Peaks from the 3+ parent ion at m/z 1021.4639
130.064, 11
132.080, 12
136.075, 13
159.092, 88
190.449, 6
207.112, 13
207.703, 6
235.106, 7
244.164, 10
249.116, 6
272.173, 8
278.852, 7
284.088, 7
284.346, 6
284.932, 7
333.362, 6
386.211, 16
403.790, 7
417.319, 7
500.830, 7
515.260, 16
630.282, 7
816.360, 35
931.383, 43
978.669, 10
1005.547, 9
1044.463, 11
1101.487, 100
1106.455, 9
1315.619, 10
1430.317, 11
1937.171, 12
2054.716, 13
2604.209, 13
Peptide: YAAEYETNLYDTLDWLGIDWDEGGPR
Confidence in the match: fairly confident, 90%
Not ruled out: n/a
Modifications: none; Precursor mass error: +2.6 ppm; Explained intensity: 65%; Bond coverage: 9 of 25; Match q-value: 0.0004; Protein: Glutamate--tRNA ligase (gltX, A0AA87NMK8); Position in protein: 49-74; Observed mass: 3061.370 Da; Order taken from the database: Y1-A2, A3-L16, P25-R26
Annotated peaks: {"imm Y": 136.075, "imm W": 159.092, "a2": 207.112, "b2": 235.106, "y2": 272.173, "y4": 386.211, "y5": 515.260, "y6": 630.282, "y7": 816.360, "y8": 931.383, "y9": 1044.463, "y10": 1101.487}

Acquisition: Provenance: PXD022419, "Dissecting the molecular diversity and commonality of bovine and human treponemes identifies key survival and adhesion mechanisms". Experimental condition: material: cell pellet. The enzyme used for digestion was trypsin. Acquisition was done on Q Exactive.